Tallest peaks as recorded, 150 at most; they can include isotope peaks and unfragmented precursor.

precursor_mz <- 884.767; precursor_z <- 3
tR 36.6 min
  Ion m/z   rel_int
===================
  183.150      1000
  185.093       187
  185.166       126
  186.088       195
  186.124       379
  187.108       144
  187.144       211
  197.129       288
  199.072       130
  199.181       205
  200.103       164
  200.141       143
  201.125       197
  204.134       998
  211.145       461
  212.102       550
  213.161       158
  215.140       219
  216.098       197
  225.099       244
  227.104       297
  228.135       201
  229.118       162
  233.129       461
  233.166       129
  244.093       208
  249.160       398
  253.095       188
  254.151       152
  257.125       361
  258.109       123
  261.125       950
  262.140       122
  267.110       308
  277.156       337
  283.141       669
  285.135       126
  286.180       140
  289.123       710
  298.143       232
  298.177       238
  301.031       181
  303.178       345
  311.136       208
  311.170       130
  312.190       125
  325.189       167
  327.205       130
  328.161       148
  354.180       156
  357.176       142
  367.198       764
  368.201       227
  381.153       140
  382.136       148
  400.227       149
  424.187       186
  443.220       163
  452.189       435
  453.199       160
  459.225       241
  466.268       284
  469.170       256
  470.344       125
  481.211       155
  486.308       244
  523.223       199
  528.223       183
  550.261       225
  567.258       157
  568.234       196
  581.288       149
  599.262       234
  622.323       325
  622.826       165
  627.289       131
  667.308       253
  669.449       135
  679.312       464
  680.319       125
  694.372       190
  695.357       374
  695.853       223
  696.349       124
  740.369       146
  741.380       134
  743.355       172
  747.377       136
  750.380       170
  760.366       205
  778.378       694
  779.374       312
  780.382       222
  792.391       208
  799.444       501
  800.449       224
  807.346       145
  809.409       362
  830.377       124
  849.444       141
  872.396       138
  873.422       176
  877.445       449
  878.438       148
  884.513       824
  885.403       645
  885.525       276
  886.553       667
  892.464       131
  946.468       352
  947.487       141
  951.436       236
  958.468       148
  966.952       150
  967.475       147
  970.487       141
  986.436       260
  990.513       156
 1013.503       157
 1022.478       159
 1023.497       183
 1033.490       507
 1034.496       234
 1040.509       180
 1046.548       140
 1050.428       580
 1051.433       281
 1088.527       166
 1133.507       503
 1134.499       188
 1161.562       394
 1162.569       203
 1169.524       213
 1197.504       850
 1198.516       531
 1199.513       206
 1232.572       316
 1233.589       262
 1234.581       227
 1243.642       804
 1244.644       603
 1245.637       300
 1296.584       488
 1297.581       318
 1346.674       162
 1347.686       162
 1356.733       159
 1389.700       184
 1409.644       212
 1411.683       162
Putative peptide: [+27.9949]-M[+15.9949]LYAFHENFVLPLSHDEVVYGK
Posterior probability: 80%
Observed mass: 2651.279 Da
Marked peaks: 204.13 = y_2, 261.13 = a_2, 1197.50 = b_9, 1243.64 = y_11, 367.20 = y_3, 289.12 = b_2, 1244.64 = y_11 13C, 1050.43 = b_8, 1198.52 = b_9 13C, 1033.49 = y_9, 1133.51 = b_9-64, 1296.58 = b_10, 452.19 = b_3, 186.12 = y_2-18, 809.41 = y_7, 946.47 = y_8, 622.32 = y_11(2+), 1297.58 = b_10 13C, 1232.57 = b_10-64, 1245.64 = y_11 13C2, 466.27 = y_4, 1051.43 = b_8 13C, 986.44 = b_8-64, 469.17 = int. SHDE, 459.23 = b_4-64, 298.18 = int. PLS, 1034.50 = y_9 13C, 599.26 = b_9(2+), 368.20 = y_3 13C, 550.26 = int. PLSHD, 1409.64 = b_11, 792.39 = y_7-17, 1199.51 = b_9 13C2, 523.22 = b_4, 694.37 = y_6, 424.19 = a_3, 528.22 = int. FHEN, 743.36 = b_6-64, 622.83 = y_11(2+) 13C, 1356.73 = y_12, 382.14 = int. HDE, 807.35 = b_6, 187.11 = y_2-17, 381.15 = int. HEN, 872.40 = b_7-64

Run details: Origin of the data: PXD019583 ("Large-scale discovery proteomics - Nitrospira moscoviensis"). Sample species: Nitrospira moscoviensis. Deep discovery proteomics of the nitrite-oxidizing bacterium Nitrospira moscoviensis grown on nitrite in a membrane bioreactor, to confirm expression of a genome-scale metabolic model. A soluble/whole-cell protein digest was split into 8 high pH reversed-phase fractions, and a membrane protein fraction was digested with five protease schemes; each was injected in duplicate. Experimental condition: strain: M-1; genome: NZ_CP011801.1; material: cells; medium: NOB mineral salts medium with nitrite; setting: membrane bioreactor, steady state; extract: membrane protein fraction (DDM solubilised). The peptides come from proteins digested with trypsin. Data were collected on Q Exactive.